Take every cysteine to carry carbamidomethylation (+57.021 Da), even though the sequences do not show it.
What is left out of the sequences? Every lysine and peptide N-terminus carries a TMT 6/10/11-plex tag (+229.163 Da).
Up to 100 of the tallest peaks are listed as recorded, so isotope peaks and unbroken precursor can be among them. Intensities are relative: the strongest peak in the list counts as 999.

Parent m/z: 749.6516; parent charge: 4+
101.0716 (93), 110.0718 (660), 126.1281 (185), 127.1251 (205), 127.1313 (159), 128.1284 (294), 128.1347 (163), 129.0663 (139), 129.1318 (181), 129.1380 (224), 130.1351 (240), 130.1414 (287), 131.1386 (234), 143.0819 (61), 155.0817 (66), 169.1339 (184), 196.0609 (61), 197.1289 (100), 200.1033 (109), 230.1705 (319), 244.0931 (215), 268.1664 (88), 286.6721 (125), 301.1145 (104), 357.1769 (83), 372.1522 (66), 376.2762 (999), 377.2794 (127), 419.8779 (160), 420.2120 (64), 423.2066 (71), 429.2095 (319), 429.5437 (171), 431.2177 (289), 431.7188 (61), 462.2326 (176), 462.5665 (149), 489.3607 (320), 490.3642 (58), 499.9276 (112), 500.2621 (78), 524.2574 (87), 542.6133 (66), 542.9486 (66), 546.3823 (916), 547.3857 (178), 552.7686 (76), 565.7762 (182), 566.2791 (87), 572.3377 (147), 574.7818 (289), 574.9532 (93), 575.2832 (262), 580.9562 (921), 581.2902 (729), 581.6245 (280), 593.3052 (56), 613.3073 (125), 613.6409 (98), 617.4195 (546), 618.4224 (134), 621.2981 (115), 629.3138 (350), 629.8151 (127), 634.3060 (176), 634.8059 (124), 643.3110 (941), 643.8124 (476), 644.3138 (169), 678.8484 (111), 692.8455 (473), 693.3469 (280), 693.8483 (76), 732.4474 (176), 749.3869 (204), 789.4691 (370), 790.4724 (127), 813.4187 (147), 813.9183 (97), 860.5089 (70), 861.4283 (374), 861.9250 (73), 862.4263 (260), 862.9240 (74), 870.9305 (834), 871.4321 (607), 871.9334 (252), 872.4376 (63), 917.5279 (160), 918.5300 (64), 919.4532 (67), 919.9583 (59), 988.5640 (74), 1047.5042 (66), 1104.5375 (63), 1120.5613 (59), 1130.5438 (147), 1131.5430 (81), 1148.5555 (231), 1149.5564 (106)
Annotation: {"376.28": "y1", "489.36": "y2", "546.38": "y3", "617.42": "y4", "732.45": "y5", "789.47": "y6", "860.51": "y7", "917.53": "y8", "988.56": "y9", "572.34": "b3", "286.67": "b3++", "861.43": "b6", "431.22": "b6++", "1047.50": "b7", "524.26": "b7++", "1148.56": "b8", "574.78": "b8++", "643.31": "b9++", "429.21": "b9+++", "692.85": "b10++", "462.23": "b10+++", "499.93": "b11+++", "813.42": "b12++", "542.61": "b12+++", "870.93": "b13++", "580.96": "b13+++", "919.45": "b14++", "613.31": "b14+++", "1130.54": "b8-H2O", "565.78": "b8-H2O++", "634.31": "b9-H2O++", "1120.56": "a8", "129.07": "int AG", "143.08": "int AA", "169.13": "int PV-CO", "197.13": "int PV", "200.10": "int AAG", "244.09": "int QD", "268.17": "int PVA", "301.11": "int GAGD", "357.18": "int LQD", "101.07": "immonium Q", "110.07": "immonium H", "230.17": "tag ion", "126.13": "tag reporter", "127.13": "tag reporter", "127.13": "tag reporter", "128.13": "tag reporter", "128.13": "tag reporter", "129.13": "tag reporter", "129.14": "tag reporter", "130.14": "tag reporter", "130.14": "tag reporter", "131.14": "tag reporter", "377.28": "y1 isotope", "429.54": "b9+++ isotope", "431.72": "b6++ isotope", "462.57": "b10+++ isotope", "490.36": "y2 isotope", "500.26": "b11+++ isotope", "542.95": "b12+++ isotope", "547.39": "y3 isotope", "566.28": "b8-H2O++ isotope", "575.28": "b8++ isotope", "581.29": "b13+++ isotope", "581.62": "b13+++ 2nd isotope", "613.64": "b14+++ isotope", "618.42": "y4 isotope", "634.81": "b9-H2O++ isotope", "643.81": "b9++ isotope", "644.31": "b9++ 2nd isotope", "693.35": "b10++ isotope", "693.85": "b10++ 2nd isotope", "790.47": "y6 isotope", "813.92": "b12++ isotope", "862.43": "b6 isotope", "871.43": "b13++ isotope", "871.93": "b13++ 2nd isotope", "872.44": "b13++ 3rd isotope", "918.53": "y8 isotope", "919.96": "b14++ isotope", "1131.54": "b8-H2O isotope", "1149.56": "b8 isotope"}
Peptide call: RADSSDWTHVLQDPVAAGAGDAGLK
Reliability: near certain
Modifications: only the fixed ones; Calculated mass: 2994.5565 Da; Precursor mass error: +6.9 ppm; Bonds covered: 19 of 24; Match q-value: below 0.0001; Organism: Mus musculus; Observed mass: 2994.577 Da

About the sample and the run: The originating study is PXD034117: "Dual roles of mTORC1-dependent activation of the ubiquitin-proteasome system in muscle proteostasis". The sample comes from Mus musculus. The peptides result from digestion with trypsin. The data come from Q Exactive HF.